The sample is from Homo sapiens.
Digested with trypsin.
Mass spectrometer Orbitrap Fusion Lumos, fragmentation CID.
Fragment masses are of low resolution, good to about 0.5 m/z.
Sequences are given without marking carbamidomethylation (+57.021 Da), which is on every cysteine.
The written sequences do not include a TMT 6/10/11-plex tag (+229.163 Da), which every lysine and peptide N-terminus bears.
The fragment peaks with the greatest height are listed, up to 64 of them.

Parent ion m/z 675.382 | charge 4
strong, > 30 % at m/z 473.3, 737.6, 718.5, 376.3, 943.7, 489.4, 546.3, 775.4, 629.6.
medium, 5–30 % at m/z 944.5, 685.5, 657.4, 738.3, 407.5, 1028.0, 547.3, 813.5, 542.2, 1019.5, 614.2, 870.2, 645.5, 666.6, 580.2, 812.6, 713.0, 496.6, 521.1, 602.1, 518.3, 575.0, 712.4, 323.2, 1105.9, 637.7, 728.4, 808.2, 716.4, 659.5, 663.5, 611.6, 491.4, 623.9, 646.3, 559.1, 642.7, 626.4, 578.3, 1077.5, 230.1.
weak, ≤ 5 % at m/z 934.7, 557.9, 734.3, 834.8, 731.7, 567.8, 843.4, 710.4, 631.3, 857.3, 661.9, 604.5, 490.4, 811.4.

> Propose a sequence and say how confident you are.
  VLFMSSEENKDFPAVGLK [99%]

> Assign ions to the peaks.
m/z 376.3: y1
m/z 489.4: y2
m/z 546.3: y3
m/z 645.5: y4
m/z 323.2: y4^2+
m/z 716.4: y5
m/z 813.5: y6
m/z 407.5: y6^2+
m/z 812.6: b10^2+
m/z 870.2: b11^2+
m/z 943.7: b12^2+
m/z 1028.0: b14^2+
m/z 1105.9: b16^2+
m/z 490.4: y2 13C
m/z 547.3: y3 13C
m/z 646.3: y4 13C

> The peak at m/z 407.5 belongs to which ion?
m/z 407.5 is y6^2+: the last 6 residues (PAVGLK), charge 2+.

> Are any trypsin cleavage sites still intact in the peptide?
missed=1; after K10.